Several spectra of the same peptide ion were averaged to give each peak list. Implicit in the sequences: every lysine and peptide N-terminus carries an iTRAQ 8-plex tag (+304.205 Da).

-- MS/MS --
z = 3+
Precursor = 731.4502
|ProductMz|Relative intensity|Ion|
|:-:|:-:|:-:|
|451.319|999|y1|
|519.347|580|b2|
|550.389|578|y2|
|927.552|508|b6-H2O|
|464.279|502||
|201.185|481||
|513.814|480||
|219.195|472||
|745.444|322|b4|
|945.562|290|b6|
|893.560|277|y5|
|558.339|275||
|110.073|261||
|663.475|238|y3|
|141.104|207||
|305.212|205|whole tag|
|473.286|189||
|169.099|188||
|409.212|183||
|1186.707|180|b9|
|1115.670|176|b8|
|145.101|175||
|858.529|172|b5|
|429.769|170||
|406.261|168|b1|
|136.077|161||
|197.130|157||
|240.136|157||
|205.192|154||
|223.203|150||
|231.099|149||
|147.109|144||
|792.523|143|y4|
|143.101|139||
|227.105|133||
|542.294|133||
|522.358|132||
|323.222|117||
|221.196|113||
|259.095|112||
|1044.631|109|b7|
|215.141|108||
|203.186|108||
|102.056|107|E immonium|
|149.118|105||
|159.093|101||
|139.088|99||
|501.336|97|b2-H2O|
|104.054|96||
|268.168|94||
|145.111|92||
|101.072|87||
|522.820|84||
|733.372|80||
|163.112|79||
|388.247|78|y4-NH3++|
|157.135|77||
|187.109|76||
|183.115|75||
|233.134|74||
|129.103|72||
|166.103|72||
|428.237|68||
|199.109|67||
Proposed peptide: TLPELSVAALTEIVK
Conf.: secure
Modifications: only the fixed ones; Formula: C86[13C]14H174N22[15N]2O29; Monoisotopic mass: 2191.3289 Da; Bond coverage: 13 of 14; From protein: Galactose-1-phosphate uridylyltransferase (galT, P09148); Residues: 118-132; Stretches of unproven order: P3-E4

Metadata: The analysed material came from Escherichia coli. The spectra were recorded with HCD fragmentation.